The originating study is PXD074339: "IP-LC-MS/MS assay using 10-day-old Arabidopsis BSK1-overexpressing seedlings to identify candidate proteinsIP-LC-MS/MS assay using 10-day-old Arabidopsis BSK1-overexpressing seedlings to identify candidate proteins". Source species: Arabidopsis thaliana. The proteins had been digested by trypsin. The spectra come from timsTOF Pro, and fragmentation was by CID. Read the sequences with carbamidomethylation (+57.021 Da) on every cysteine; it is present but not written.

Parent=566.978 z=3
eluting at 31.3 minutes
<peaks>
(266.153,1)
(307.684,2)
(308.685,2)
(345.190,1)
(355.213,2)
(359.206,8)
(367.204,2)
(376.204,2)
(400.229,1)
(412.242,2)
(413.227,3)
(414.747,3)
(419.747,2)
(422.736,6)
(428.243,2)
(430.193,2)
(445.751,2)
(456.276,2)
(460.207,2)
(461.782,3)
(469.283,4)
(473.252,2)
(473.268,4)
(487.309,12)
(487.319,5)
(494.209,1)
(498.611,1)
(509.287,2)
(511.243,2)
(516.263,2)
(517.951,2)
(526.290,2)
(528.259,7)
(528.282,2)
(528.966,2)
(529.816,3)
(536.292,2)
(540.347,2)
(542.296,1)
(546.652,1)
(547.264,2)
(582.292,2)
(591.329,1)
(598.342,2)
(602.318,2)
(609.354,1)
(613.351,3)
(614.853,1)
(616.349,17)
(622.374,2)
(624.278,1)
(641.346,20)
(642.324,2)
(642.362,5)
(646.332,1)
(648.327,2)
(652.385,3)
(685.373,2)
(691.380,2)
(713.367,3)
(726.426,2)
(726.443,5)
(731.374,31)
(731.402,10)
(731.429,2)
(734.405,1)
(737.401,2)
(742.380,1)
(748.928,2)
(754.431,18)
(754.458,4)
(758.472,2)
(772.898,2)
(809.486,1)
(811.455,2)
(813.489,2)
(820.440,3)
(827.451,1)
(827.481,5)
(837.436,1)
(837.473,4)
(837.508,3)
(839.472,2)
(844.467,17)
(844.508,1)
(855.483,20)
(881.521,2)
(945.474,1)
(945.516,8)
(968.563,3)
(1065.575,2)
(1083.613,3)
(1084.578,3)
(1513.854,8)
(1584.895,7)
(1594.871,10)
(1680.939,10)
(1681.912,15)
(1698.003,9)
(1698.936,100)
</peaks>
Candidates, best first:
* NAARDLLTLDEKSPR | confident, 99%
Modifications: none | Chemical formula: C71H123N23O25 | Monoisotopic mass: 1697.9060 Da | Backbone bonds with an ion: 11 of 14 | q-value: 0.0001 | Neutral mass: 1697.912 Da | Order taken from the database: A3-R4, S13-R15
Explained peaks: 359.206 -> y3, 413.227 -> b4, 422.736 -> y7(2+), 428.243 -> b8(2+), 460.207 -> int(DEKS), 473.252 -> y8(2+), 487.309 -> y4, 528.259 -> b5, 528.966 -> y14(3+), 542.296 -> b10(2+), 598.342 -> y5-H2O, 613.351 -> a6, 616.349 -> y5, 641.346 -> b6, 713.367 -> y6-H2O, 731.374 -> y6, 737.401 -> b7-NH3, 748.928 -> y13-NH3(2+), 754.431 -> b7, 827.451 -> y7-NH3, 827.481 -> a8, 837.473 -> b8-H2O, 844.467 -> y7, 855.483 -> b8, 945.516 -> y8, 968.563 -> b9, 1065.575 -> b10-H2O, 1513.854 -> y13, 1584.895 -> y14, 1698.936 -> p